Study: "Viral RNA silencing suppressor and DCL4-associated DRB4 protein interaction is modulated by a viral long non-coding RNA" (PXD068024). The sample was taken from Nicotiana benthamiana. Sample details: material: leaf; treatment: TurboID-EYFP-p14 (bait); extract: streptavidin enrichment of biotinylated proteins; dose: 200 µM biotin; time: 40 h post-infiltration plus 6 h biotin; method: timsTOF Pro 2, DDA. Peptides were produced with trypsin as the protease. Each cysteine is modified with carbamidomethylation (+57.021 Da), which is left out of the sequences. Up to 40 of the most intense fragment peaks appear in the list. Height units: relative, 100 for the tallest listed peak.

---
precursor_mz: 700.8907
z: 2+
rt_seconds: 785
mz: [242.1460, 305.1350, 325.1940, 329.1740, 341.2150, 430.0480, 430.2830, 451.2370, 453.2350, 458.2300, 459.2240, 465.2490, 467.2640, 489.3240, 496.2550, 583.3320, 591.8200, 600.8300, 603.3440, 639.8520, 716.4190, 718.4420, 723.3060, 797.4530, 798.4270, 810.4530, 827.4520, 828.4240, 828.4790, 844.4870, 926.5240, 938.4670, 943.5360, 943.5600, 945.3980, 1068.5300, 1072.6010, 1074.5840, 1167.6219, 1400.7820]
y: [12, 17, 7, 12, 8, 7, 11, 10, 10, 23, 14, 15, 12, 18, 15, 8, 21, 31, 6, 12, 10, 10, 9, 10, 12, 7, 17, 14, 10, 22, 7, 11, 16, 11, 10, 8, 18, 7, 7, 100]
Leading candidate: SLQEVQLDKNVK [very high]
Modifications: none | Molecular formula: C60H105N17O21 | Precursor error: -0.2 ppm | Bonds covered: 6 of 11 | Order not fixed by the main ion series: S1-L2, D8-K12
Labelled peaks: 603.3440: y5, 716.4190: y6, 844.4870: y7, 943.5600: y8, 1072.6010: y9, 600.8300: y10 2+, 458.2300: b4, 798.4270: b7, 827.4520: y7-NH3, 926.5240: y8-NH3, 591.8200: y10-H2O 2+, 341.2150: int(VQL)